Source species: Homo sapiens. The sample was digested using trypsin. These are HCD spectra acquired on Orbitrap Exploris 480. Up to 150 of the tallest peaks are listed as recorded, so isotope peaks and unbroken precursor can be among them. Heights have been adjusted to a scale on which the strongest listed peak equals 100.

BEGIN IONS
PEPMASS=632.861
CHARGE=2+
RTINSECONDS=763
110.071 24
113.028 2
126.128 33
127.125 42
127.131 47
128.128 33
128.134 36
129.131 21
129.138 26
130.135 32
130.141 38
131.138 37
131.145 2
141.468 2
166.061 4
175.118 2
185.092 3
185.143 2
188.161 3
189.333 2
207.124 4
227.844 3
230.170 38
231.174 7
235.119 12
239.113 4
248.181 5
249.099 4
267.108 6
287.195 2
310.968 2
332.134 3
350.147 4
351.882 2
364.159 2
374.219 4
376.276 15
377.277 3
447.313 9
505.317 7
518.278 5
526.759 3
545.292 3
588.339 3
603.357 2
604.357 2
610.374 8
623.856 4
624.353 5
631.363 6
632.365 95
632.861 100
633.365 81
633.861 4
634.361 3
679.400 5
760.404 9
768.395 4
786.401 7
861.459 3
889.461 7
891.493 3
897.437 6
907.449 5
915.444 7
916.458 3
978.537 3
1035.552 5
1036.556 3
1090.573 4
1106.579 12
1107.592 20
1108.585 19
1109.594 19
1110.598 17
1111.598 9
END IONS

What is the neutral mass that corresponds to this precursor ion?
1263.707 Da; that is (m/z − 1.00728) times 2.

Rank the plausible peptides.
(tmt)-GSSGLEEK(tmt)
How sure: probable
Competing matches: -

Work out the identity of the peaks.
632.861: precursor^2+, 633.365: precursor^2+ M+1, 127.131: tag reporter, 127.125: tag reporter, 130.141: tag reporter, 230.170: intact tag, 131.138: tag reporter, 128.134: tag reporter, 128.128: tag reporter, 126.128: tag reporter, 130.135: tag reporter, 129.138: tag reporter, 129.131: tag reporter, 376.276: y1, 760.404: b6, 505.317: y2, 231.174: intact tag M+1, 889.461: b7, 624.353: precursor-17^2+, 518.278: b4, 633.861: precursor^2+ M+2, 623.856: precursor-18^2+, 374.219: b2, 377.277: y1 M+1, 891.493: y6, 978.537: y7, 634.361: precursor^2+ M+3, 287.195: b1, 131.145: tag reporter

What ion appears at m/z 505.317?
What appears at m/z 505.317 is y2, namely the last 2 residues (EK), charge 1+.

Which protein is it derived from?
Complement component C6 (C6, P13671), residues 460 to 467.